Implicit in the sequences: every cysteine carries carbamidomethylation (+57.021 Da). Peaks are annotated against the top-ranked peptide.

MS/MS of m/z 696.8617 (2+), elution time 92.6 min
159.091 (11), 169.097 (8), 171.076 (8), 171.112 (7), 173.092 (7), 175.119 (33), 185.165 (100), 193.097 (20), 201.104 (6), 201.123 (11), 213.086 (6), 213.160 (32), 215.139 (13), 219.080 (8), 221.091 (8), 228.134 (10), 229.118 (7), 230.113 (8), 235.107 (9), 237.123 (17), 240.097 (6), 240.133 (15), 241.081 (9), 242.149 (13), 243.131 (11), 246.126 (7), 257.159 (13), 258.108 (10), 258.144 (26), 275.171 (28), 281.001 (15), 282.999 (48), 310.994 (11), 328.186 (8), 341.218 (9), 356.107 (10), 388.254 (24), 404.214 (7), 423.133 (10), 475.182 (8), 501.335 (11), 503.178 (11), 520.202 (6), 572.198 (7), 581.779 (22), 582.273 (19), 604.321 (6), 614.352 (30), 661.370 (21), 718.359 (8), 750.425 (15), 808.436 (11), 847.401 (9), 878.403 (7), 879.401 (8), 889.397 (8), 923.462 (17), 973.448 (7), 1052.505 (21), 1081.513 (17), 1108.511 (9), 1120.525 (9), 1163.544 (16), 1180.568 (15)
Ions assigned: 185.17 -> a2, 213.16 -> b2, 228.13 -> internal VQ, 230.11 -> internal QE-CO, 240.10 -> internal QE-H2O, 242.15 -> internal LQ, 257.16 -> y2-H2O, 258.11 -> internal QE, 258.14 -> y2-NH3, 275.17 -> y2, 341.22 -> b3, 388.25 -> y3, 423.13 -> internal DFC, 501.34 -> y4, 520.20 -> internal QEDF, 581.78 -> y9-H2O^2+, 582.27 -> y9-NH3^2+, 661.37 -> y5, 808.44 -> y6, 923.46 -> y7, 1052.51 -> y8, 1163.54 -> y9-NH3, 1180.57 -> y9
Rank 1: LVQEDFCILQK - very high, 99%
Error: -2.2 ppm; From protein: DUF3445 domain-containing protein (SPO2298, Q5LR34); Position in protein: 107-117; Taxon: Ruegeria pomeroyi

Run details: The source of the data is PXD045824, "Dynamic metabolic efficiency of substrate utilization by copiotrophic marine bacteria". Species listed for the study: Alteromonas macleodii and Ruegeria pomeroyi DSS-3. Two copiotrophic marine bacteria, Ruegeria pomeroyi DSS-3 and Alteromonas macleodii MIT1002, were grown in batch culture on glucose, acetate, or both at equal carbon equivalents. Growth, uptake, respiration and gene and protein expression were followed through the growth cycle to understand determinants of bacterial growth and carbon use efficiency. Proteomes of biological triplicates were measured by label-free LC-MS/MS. Conditions of this sample: strain: DSS-3; material: cells; medium: acetate. Protease: trypsin. The experiment used Orbitrap Fusion as its mass spectrometer.